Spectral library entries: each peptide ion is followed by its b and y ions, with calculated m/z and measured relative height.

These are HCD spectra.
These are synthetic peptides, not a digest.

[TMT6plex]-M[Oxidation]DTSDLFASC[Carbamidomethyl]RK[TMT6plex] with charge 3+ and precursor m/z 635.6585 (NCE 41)
266.6920 50 = y2^2
346.7074 80 = y3^2
376.2757 529 = y1
377.2056 20 = b1
390.2234 60 = y4^2
425.7419 90 = y5^2
492.2325 40 = b2
499.2762 90 = y6^2
532.3768 20 = y2
555.8182 999 = y7^2
593.2802 20 = b3
613.3317 140 = y8^2
656.8477 450 = y9^2
680.3123 10 = b4
692.4075 30 = y3
707.3715 330 = y10^2
764.8850 220 = y11^2
779.4395 90 = y4
795.3392 200 = b5
850.4766 130 = y5
908.4233 60 = b6
997.5450 120 = y6
1110.6292 60 = y7
1225.6560 30 = y8
1312.6881 30 = y9
1413.7357 10 = y10

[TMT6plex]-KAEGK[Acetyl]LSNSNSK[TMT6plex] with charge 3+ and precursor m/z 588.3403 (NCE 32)
376.2757 999 = y1
393.2396 340 = b5^2
429.3023 80 = b2
449.7816 170 = b6^2
463.3078 210 = y2
493.2976 70 = b7^2
550.3191 50 = b8^2
558.3448 100 = b3
577.3507 290 = y3
593.8351 150 = b9^2
615.3663 50 = b4
664.3827 280 = y4
778.4257 200 = y5
785.4719 310 = b5
865.4577 300 = y6
898.5559 150 = b6
978.5417 60 = y7
985.5880 50 = b7

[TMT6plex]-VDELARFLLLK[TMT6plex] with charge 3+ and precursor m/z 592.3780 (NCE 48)
245.1835 40 = y2^2
329.2386 240 = b1
376.2757 969 = y1
444.2656 829 = b2
457.2689 170 = b6^2
489.3598 629 = y2
530.8030 40 = b7^2
573.3082 999 = b3
587.3451 70 = b8^2
602.4438 300 = y3
686.3922 659 = b4
715.5280 140 = y4
757.4293 300 = b5
862.5963 90 = y5
1446.8882 60 = y10

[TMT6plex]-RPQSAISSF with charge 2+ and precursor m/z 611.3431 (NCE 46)
166.0863 999 = y1
253.1183 380 = y2
349.7110 579 = b4^2
385.2296 659 = b5^2
386.2713 450 = b1
441.7716 190 = b6^2
483.3241 220 = b2
485.2876 80 = b7^2
528.8036 30 = b8^2
611.3827 70 = b3
698.4147 400 = b4
769.4518 639 = b5
882.5359 90 = b6
969.5679 40 = b7

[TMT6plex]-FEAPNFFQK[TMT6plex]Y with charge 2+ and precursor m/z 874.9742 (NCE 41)
377.2386 380 = b1
506.2812 999 = b2
539.3391 240 = y2
577.3184 460 = b3
667.3976 140 = y3
674.3711 30 = b4
784.4373 10 = b9^2
788.4140 170 = b5
814.4661 110 = y4
935.4824 90 = b6
961.5345 60 = y5
1075.5774 30 = y6
1082.5509 50 = b7
1172.6301 130 = y7
1210.6094 40 = b8
1243.6672 40 = y8
1372.7098 20 = y9

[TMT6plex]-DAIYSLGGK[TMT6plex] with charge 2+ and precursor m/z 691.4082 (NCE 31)
345.1971 470 = b1
376.2757 130 = y1
416.2343 559 = b2
433.2972 180 = y2
490.3187 619 = y3
529.3184 939 = b3
603.4027 310 = y4
690.4348 689 = y5
692.3817 529 = b4
779.4137 330 = b5
853.4981 999 = y6
892.4977 250 = b6
949.5192 110 = b7
966.5822 250 = y7
1006.5406 60 = b8
1037.6193 330 = y8

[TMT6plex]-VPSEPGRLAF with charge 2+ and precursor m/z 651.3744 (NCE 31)
166.0863 30 = y1
237.1234 20 = y2
329.2386 559 = b1
476.7743 60 = b7^2
487.2587 20 = y9^2
513.3234 30 = b3
533.3163 20 = b8^2
568.8349 130 = b9^2
642.3660 380 = b4
660.3828 340 = y6
789.4254 30 = y7
796.4402 20 = b6
876.4574 50 = y8
973.5101 999 = y9